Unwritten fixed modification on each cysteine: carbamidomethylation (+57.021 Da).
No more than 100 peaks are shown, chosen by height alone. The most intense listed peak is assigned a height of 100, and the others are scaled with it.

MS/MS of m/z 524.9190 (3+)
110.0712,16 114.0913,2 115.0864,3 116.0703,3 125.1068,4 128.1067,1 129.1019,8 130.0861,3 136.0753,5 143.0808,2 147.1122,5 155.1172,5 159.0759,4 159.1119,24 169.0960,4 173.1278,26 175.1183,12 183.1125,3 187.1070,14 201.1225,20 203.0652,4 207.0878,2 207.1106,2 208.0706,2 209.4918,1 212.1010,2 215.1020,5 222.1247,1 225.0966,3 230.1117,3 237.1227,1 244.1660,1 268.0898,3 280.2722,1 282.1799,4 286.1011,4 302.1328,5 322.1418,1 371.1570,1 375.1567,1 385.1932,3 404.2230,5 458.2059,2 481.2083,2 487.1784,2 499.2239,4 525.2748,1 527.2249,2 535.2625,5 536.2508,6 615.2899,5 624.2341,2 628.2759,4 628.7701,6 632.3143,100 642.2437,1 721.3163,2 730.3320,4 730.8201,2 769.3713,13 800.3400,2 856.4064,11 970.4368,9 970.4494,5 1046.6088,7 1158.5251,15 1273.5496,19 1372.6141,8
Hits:
1. LSVDSTNSHPMTQR, 99%
Modified residues: none | Elemental formula: C63H105N21O24S | Bonds covered: 12 of 13 | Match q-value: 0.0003 | Residues the ladder does not order: T12-Q13
Peak identities: [(110.0712, "H immonium"), (159.1119, "int. SV-CO"), (169.0960, "int. SV-H2O"), (173.1278, "a2"), (175.1183, "y1"), (183.1125, "b2-H2O"), (187.1070, "int. SV"), (201.1225, "b2"), (203.0652, "int. DS"), (207.0878, "int. SH-H2O"), (212.1010, "int. TQ-H2O"), (215.1020, "int. VD"), (225.0966, "int. SH"), (230.1117, "int. TQ"), (282.1799, "b3-H2O"), (302.1328, "int. SVD"), (385.1932, "y6^2"), (404.2230, "y3"), (458.2059, "int. PMTQ"), (535.2625, "y4"), (536.2508, "y9^2"), (615.2899, "y5-NH3"), (628.2759, "y11-H2O^2"), (628.7701, "y11-NH3^2"), (632.3143, "y5"), (721.3163, "y13-H2O^2"), (730.3320, "y13^2"), (769.3713, "y6"), (856.4064, "y7"), (970.4494, "y8"), (1158.5251, "y10"), (1273.5496, "y11"), (1372.6141, "y12")]

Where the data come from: The proteins were cleaved with trypsin. The mass spectrometer used for acquisition was Q Exactive. The software merged each recognised isotope cluster into one peak at charge 1.